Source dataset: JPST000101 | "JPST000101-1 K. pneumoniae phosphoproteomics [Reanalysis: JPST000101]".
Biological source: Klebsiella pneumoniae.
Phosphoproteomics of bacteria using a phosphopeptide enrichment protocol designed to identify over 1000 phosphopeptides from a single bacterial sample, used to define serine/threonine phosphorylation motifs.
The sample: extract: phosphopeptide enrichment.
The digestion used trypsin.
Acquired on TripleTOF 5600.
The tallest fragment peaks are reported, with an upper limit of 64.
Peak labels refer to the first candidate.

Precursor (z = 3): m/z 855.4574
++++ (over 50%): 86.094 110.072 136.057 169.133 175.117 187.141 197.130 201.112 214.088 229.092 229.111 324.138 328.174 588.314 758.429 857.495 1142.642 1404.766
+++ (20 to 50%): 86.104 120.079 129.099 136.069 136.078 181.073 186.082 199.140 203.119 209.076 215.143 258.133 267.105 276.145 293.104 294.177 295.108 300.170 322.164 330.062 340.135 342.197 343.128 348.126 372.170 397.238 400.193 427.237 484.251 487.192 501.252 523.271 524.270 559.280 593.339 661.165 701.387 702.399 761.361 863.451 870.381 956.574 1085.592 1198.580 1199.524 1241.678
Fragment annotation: 175.117 y1; 588.314 y5; 701.387 y6; 758.429 y7; 857.495 y8; 956.574 y9; 1085.592 y10; 1142.642 y11; 1241.678 y12; 1404.766 y13; 215.143 b2; 342.197 y6-18^2; 197.130 b2-18; 294.177 b3-18; 187.141 a2; 328.174 int(VPM); 427.237 int(VPMV); 86.094 imm L/I; 110.072 imm H; 136.078 imm Y
Match: TIPVPMVVGHEYVGEVVGIGQEVR
How sure: high, 90%
Alternatives: none
Matched intensity: 41% | Bond coverage: 11 of 23 | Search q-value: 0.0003 | From protein: L-threonine 3-dehydrogenase (tdh, A6TFL2) | Residues: 54-77 | Taxon: Klebsiella pneumoniae | Measured neutral mass: 2563.350 Da